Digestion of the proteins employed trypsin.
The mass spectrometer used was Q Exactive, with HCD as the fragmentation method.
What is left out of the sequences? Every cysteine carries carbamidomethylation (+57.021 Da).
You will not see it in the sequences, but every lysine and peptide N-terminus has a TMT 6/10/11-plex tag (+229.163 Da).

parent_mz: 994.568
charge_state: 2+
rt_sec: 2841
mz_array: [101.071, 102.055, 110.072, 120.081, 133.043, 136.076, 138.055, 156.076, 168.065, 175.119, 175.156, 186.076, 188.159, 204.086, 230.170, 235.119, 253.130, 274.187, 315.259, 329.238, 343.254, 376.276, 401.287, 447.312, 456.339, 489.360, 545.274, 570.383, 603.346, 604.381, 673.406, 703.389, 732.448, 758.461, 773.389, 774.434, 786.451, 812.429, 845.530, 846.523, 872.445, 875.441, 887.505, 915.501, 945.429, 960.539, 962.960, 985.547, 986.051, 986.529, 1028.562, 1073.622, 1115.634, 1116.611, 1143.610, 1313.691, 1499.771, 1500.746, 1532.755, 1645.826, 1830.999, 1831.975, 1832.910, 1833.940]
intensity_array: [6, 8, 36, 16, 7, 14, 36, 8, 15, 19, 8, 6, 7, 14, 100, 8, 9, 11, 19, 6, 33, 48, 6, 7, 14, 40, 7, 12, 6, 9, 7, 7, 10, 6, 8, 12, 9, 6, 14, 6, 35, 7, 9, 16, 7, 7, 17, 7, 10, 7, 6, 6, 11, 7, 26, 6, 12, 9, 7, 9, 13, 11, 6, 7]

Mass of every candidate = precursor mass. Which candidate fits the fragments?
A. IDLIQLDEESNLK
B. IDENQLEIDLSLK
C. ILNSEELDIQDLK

C fits best.

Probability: 0.99
Matched peaks:
- y1 +K, 376.276
- y2 +L, 489.360
- y3 +D, 604.381
- y4 +Q, 732.448
- y5 +I, 845.530
- y6 +D, 960.539
- y7 +L, 1073.622
- b1 +I, 343.254
- b2 +L, 456.339
- b3 +N, 570.383
- b5 +SE, 786.451
- b6 +E, 915.501
- b7 +L, 1028.562
- b8 +D, 1143.610
- b11 +IQD, 1499.771
- y9-H2O, 1313.691
- a1, 315.259
- a5, 758.461
- a6, 887.505
- parent-H2O 2+, 985.547
- parent-NH3 2+, 986.051
- immonium Q, 101.071
- immonium E, 102.055
- intact tag, 230.170